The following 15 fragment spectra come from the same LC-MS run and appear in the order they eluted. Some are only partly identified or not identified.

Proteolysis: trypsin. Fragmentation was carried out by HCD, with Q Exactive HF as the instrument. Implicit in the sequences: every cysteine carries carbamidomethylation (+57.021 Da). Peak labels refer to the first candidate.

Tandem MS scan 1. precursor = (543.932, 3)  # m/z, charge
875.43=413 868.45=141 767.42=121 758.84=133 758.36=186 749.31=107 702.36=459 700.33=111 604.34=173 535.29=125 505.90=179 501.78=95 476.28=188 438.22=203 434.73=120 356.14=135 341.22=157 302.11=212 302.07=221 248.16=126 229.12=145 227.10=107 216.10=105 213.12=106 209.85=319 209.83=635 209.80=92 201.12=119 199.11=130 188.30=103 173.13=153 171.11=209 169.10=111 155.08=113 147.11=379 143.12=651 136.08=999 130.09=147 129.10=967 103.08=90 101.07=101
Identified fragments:
m/z 101.07: Q immonium
m/z 129.10: y1-H2O
m/z 130.09: y1-NH3
m/z 136.08: Y immonium
m/z 147.11: y1
m/z 434.73: y7++
m/z 476.28: y4
m/z 505.90: y12+++
m/z 604.34: y5
m/z 758.36: y12++
m/z 767.42: y6
m/z 868.45: y7
Rank 1: LPEEEYTYQNSKK as its M+1 isotope 99%
Modified residues: none; Backbone bonds with an ion: 6 of 12; Protein: Oligopeptidase F (BSQ49_03275, A0A3Q8C8Z4)

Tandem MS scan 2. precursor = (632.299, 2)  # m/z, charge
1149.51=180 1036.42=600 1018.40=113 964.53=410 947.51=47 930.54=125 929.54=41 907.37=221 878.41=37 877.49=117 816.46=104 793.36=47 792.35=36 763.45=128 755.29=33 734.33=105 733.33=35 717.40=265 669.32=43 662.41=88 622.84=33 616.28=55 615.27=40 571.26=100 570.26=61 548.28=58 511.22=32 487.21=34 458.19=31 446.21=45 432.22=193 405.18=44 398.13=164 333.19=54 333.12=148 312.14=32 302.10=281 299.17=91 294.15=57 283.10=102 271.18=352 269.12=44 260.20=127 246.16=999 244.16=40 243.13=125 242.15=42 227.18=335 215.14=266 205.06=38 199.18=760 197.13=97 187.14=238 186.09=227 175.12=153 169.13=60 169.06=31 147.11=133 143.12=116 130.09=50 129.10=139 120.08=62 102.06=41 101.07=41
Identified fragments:
m/z 102.06: E immonium
m/z 129.10: y1-H2O
m/z 130.09: y1-NH3
m/z 147.11: y1
m/z 199.18: a2
m/z 227.18: b2
m/z 333.19: y2
m/z 487.21: int(LEDE)
m/z 548.28: y4
m/z 792.35: y6
m/z 793.36: y6 iso1
m/z 907.37: y7
m/z 1018.40: y8-H2O
m/z 1036.42: y8
m/z 1149.51: y9
Rank 1: ILEDEDTNWK as its M+1 isotope 99%
Modified residues: none; Backbone bonds with an ion: 7 of 9; Protein: Transcription-repair-coupling factor (mfd, A0A3Q8CLC8)

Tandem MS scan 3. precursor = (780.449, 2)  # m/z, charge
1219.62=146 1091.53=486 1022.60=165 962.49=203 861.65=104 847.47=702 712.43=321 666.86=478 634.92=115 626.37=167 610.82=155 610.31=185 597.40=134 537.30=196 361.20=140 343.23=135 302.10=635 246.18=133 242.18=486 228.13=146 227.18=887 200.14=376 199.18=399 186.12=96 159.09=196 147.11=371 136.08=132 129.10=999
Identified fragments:
m/z 129.10: y1-H2O
m/z 136.08: Y immonium
m/z 147.11: y1
m/z 199.18: a2
m/z 200.14: int(QV-CO)
m/z 227.18: b2
m/z 228.13: int(QV)
m/z 242.18: int(LK)
m/z 246.18: y2
m/z 537.30: y4
m/z 597.40: b5
m/z 610.31: y10++
m/z 666.86: y11++
m/z 712.43: b6
m/z 847.47: y7
m/z 962.49: y8
m/z 1022.60: b9
m/z 1091.53: y9
m/z 1219.62: y10
Rank 1: LLLKEDPNVYQVK as its M+1 isotope 99%
Modified residues: none; Backbone bonds with an ion: 8 of 12; Protein: Amino acid permease (BSQ49_03430, A0A3Q8C925)

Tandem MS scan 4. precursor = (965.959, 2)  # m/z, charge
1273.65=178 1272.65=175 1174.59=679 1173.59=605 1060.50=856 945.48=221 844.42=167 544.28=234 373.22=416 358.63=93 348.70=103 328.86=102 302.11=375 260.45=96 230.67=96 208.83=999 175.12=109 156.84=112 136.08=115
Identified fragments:
m/z 136.08: Y immonium
m/z 175.12: y1
m/z 373.22: y3
m/z 544.28: y5
m/z 844.42: y8
m/z 945.48: y9
m/z 1060.50: y10
m/z 1173.59: y11
m/z 1174.59: y11 iso1
m/z 1272.65: y12
m/z 1273.65: y12 iso1
Rank 1: YSN(+0.98)GSFVIDTATQGNPTR as its M+2 isotope 85% or YSNGSFVIDTATQGNPTR as its M+3 isotope 5%
Either deamidation, or the instrument picked a heavier isotope.
Modified residues: deamidation on N3; Backbone bonds with an ion: 8 of 17; Protein: DNA topoisomerase 4 subunit A (parC, A0A3S6QUE2)

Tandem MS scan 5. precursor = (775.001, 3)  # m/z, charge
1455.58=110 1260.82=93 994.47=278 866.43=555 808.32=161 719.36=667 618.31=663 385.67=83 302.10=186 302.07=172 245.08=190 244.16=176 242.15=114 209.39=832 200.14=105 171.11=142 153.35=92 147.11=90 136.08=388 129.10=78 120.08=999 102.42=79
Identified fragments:
m/z 120.08: F immonium
m/z 129.10: y1-H2O
m/z 136.08: Y immonium
m/z 147.11: y1
m/z 171.11: b2
m/z 242.15: b3
m/z 244.16: y2
m/z 245.08: int(ED)
m/z 618.31: y6
m/z 719.36: y7
m/z 808.32: b7
m/z 866.43: y8
m/z 994.47: y10
Rank 1: VAAENCYFEDEGAFTGETSPK as its M+1 isotope 90%
Modified residues: only the fixed ones; Backbone bonds with an ion: 9 of 20; Protein: Triosephosphate isomerase (tpiA, A0A3S6QSM0)

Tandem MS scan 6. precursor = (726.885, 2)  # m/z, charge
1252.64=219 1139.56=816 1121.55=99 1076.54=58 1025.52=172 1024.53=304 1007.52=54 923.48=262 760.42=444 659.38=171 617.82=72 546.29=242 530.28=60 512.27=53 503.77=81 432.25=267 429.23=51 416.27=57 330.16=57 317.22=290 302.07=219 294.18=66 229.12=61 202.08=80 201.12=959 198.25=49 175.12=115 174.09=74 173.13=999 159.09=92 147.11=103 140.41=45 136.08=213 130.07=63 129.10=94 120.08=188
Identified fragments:
m/z 129.10: y1-H2O
m/z 136.08: Y immonium
m/z 147.11: y1
m/z 173.13: a2
m/z 201.12: b2
m/z 229.12: int(ID)
m/z 317.22: y3
m/z 330.16: int(IDT)
m/z 429.23: b4
m/z 432.25: y4
m/z 503.77: y9-H2O++
m/z 512.27: b5-H2O
m/z 530.28: b5
m/z 546.29: y5
m/z 617.82: y11-H2O++
m/z 659.38: y6
m/z 760.42: y7
m/z 923.48: y8
m/z 1007.52: y9-NH3
m/z 1024.53: y9
m/z 1121.55: y10-H2O
m/z 1139.56: y10
m/z 1252.64: y11
Rank 1: SLIDTYTLNN(+0.98)GIK 99%
Modified residues: deamidation on N10; Backbone bonds with an ion: 10 of 12; Protein: 2,5-diketo-D-gluconic acid reductase (BSQ49_11720, A0A3S6QRQ7)

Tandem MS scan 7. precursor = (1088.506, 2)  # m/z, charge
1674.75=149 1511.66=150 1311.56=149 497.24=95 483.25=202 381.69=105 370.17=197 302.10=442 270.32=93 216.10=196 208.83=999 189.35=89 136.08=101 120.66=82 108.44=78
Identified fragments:
m/z 136.08: Y immonium
m/z 216.10: b2
m/z 370.17: b4-H2O
m/z 483.25: b5-H2O
m/z 1311.56: y11
m/z 1511.66: y13
m/z 1674.75: y14
Rank 1: SQATIYSLDEENALNDYTK as its M+1 isotope 60%

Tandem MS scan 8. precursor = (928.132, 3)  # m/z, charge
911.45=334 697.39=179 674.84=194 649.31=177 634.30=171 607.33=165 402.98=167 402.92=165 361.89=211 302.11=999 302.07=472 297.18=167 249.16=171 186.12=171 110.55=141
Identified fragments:
m/z 634.30: y11++
m/z 649.31: y6
m/z 911.45: y8
Rank 1: VLKDLGLM(+15.99)IGNETNPCVYVGTTNEK as its M+1 isotope 55%

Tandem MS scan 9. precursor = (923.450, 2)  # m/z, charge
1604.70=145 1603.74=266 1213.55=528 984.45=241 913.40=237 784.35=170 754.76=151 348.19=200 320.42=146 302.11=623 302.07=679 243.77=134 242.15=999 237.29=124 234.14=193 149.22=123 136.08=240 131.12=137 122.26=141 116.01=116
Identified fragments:
m/z 136.08: Y immonium
m/z 234.14: y2
m/z 242.15: b2
m/z 348.19: y3
m/z 784.35: y6
m/z 913.40: y7
m/z 984.45: y8
m/z 1213.55: y10
m/z 1603.74: y13
Rank 1: LQYNLTQAESYWNSK as its M+1 isotope 99%
Modified residues: none; Backbone bonds with an ion: 7 of 14; Protein: Peptide-binding protein (BSQ49_05390, A0A3S6QP48)

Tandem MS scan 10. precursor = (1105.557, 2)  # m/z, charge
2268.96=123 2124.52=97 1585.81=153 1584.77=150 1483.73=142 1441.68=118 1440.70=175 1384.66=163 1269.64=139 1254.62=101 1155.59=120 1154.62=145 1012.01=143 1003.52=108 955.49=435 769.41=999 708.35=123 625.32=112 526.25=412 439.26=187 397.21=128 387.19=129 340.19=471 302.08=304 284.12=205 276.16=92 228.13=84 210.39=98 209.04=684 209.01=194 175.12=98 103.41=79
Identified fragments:
m/z 276.16: y2
m/z 284.12: b3
m/z 340.19: int(PIE)
m/z 387.19: y3-H2O
m/z 397.21: b4
m/z 439.26: int(PIEV)
m/z 526.25: b5
m/z 625.32: b6
m/z 708.35: b7-H2O
m/z 769.41: y7
m/z 955.49: y8
m/z 1003.52: y18-NH3++
m/z 1012.01: y18++
m/z 1154.62: y10
m/z 1254.62: b12
m/z 1269.64: y11
m/z 1384.66: y12
m/z 1440.70: b13
m/z 1483.73: y13
m/z 1584.77: y14
Rank 1: DAPIEVTVDDAKWPGPIEEK as its M+1 isotope 99%
Modified residues: none; Backbone bonds with an ion: 12 of 19; Protein: DNA polymerase I (polA, A0A3Q8C9T4)

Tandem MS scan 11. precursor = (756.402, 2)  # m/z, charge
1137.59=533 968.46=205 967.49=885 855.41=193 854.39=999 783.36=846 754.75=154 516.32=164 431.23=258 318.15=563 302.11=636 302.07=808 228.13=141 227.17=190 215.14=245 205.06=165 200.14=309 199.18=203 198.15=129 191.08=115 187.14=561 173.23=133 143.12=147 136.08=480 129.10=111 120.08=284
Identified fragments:
m/z 120.08: F immonium
m/z 199.18: a2
m/z 205.06: int(M(+15.99)G)
m/z 227.17: b2
m/z 318.15: int(LM(+15.99)G)
m/z 431.23: b4
m/z 783.36: y7
m/z 854.39: y8
m/z 967.49: y9
m/z 1137.59: y11
Rank 1: LLM(+15.99)GLLAGTDFTSR as its M+1 isotope 90%
Modified residues: oxidation on M3; Backbone bonds with an ion: 6 of 13; Protein: 3-phosphoshikimate 1-carboxyvinyltransferase (aroA, A0A3S6QLM9)

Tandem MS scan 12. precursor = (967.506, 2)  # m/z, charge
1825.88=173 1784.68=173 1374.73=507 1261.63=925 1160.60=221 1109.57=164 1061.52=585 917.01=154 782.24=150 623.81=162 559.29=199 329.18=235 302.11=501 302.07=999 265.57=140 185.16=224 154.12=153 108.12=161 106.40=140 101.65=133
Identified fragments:
m/z 329.18: int(TNL)
m/z 559.29: b5
m/z 1061.52: y9
m/z 1160.60: y10
m/z 1261.63: y11
m/z 1374.73: y12
Rank 1: MVTNLITVTNNDIDTLR as its M+1 isotope 90%
Modified residues: none; Backbone bonds with an ion: 4 of 16; Protein: GNAT family N-acetyltransferase (BSQ49_05640, A0A3S6QNY7)

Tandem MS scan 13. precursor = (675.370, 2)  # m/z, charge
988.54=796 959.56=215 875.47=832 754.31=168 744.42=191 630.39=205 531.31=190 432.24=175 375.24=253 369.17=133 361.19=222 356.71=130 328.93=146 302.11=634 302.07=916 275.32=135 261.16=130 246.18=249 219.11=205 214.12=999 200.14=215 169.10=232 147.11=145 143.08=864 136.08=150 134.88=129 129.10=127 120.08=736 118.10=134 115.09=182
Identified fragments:
m/z 115.09: a2
m/z 120.08: F immonium
m/z 129.10: y1-H2O
m/z 143.08: b2
m/z 147.11: y1
m/z 214.12: b3
m/z 219.11: int(AF)
m/z 246.18: y2
m/z 261.16: int(FL)
m/z 361.19: b4
m/z 432.24: y4
m/z 531.31: y5
m/z 630.39: y6
m/z 744.42: y7
m/z 875.47: y8
m/z 988.54: b10
Rank 1: AAAFLMNVVADVK as its M+1 isotope 99%
Modified residues: none; Backbone bonds with an ion: 11 of 12; Protein: Large ribosomal subunit protein bL17 (rplQ, A0A3S6QM53)

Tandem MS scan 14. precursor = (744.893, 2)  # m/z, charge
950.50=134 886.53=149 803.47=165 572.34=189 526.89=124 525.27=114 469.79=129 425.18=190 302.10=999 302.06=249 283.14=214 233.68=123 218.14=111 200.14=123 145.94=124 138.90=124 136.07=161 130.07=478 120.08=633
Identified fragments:
m/z 120.08: F immonium
m/z 136.07: Y immonium
m/z 283.14: a2
m/z 425.18: b3
m/z 803.47: y7
m/z 950.50: y8
Rank 1: FYNLM(+15.99)LIATVMR as its M+1 isotope 65%

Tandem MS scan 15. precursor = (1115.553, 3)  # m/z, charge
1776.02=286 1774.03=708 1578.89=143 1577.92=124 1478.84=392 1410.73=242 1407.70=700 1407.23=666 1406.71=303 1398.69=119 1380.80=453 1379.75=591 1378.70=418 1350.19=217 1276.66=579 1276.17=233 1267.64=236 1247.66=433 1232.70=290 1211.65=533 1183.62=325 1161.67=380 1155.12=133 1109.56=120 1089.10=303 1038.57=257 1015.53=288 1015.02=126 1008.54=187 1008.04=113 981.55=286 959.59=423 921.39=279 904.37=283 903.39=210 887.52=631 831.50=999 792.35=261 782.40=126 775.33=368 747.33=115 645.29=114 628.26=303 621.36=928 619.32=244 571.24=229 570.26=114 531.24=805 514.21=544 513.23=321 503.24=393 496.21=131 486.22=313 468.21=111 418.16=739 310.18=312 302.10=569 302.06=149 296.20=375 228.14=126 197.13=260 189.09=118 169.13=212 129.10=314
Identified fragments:
m/z 129.10: y1-H2O
m/z 169.13: int(PV-CO)
m/z 189.09: b2
m/z 197.13: int(PV)
m/z 228.14: int(NL)
m/z 296.20: int(PVV)
m/z 310.18: y2
m/z 418.16: b4
m/z 503.24: a5
m/z 513.23: b5-H2O
m/z 514.21: b5-NH3
m/z 531.24: b5
m/z 570.26: b6-H2O
m/z 571.24: b6-NH3
m/z 621.36: y5
m/z 628.26: b7-NH3
m/z 645.29: b7
m/z 775.33: b8-NH3
m/z 792.35: b8
m/z 831.50: y7
m/z 887.52: y16++
m/z 903.39: b9-H2O
m/z 904.37: b9-NH3
m/z 921.39: b9
m/z 959.59: y8
m/z 981.55: y18++
m/z 1109.56: precursor-NH3+++
m/z 1155.12: y21++
m/z 1161.67: y10
m/z 1183.62: y22++
m/z 1232.70: y11
m/z 1267.64: y24-H2O++
m/z 1276.66: y24++
m/z 1350.19: y25++
m/z 1378.70: y26++
m/z 1379.75: y12
m/z 1398.69: y27-NH3++
m/z 1407.23: y27++
m/z 1478.84: y13
m/z 1577.92: y14
m/z 1774.03: y16
Rank 1: TSDNLGGFEGGMTN(+0.98)GMPVVVFAAMKPIPTLYK as its M+1 isotope 55% or TSDNLGGFEGGMTNGMPVVVFAAMKPIPTLYK as its M+2 isotope 35%
Either deamidation, or the instrument picked a heavier isotope.
Protein: Chorismate synthase (aroC, A0A3Q8CWT3)